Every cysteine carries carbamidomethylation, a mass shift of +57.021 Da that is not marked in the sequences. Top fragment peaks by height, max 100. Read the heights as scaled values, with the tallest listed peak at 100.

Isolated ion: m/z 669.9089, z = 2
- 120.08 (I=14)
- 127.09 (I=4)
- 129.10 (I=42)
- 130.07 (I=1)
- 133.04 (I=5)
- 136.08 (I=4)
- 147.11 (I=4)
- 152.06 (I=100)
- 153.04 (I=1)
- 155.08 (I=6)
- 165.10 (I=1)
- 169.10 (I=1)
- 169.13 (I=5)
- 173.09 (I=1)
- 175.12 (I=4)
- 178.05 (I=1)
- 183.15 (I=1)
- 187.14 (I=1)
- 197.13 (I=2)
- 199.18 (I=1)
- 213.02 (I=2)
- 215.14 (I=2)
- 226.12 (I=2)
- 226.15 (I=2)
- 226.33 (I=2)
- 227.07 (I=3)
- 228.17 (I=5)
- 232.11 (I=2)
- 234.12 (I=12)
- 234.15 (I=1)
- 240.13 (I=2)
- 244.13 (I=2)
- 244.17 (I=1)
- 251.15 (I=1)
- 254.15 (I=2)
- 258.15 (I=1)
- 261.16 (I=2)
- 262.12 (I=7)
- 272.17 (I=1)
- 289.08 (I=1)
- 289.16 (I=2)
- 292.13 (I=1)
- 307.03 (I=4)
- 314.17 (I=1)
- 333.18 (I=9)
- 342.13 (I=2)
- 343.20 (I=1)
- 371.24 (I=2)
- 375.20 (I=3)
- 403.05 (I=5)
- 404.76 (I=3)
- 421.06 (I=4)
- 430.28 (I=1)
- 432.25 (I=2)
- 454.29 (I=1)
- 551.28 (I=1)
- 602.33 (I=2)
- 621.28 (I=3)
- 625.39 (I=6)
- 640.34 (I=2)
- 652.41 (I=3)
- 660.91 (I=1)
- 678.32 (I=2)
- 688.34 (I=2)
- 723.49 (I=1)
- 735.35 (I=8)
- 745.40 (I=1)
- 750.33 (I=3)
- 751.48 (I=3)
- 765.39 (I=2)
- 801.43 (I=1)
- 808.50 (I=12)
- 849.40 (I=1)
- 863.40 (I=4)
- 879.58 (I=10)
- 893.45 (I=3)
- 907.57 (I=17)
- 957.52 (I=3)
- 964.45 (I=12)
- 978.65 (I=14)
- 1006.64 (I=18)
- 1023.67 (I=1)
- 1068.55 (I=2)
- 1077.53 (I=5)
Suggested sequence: TLRPALVGVVKDA
Match probability: 0.99
Close rivals: none close
Modifications: none | Explained intensity: 24% | Backbone bonds with an ion: 8 of 12 | From protein: GrpE protein homolog 1, mitochondrial (Grpel1, P97576) | Location: 205-217 | Protein's organism: Rattus norvegicus | Measured neutral mass: 1337.803 Da | Stretches of unproven order: T1-L2, P4-L6, K11-D12
Fragment matches: 333.18 = y3+; 432.25 = y4+; 215.14 = b2+; 371.24 = b3+; 652.41 = b6+; 751.48 = b7+; 808.50 = b8+; 404.76 = b8++; 907.57 = b9+; 454.29 = b9++; 1006.64 = b10+; 625.39 = b12++; 197.13 = b2-H2O+; 187.14 = a2+; 723.49 = a7+; 879.58 = a9+; 978.65 = a10+; 660.91 = p-H2O++
Probably mixed in: NFITQGPYENR/2 at m/z 669.83, with 175.12 = y1+; 262.12 = b2+; 289.16 = y2+; 375.20 = b3+; 678.32 = y5+; 735.35 = y6+; 863.40 = y7+; 964.45 = y8+; 1077.53 = y9+

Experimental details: Sample from Rattus norvegicus. Sample conditions: strain: Brown Norway; material: visual cortex. Enzyme used for proteolysis: trypsin. Data were collected on Orbitrap Exploris 480.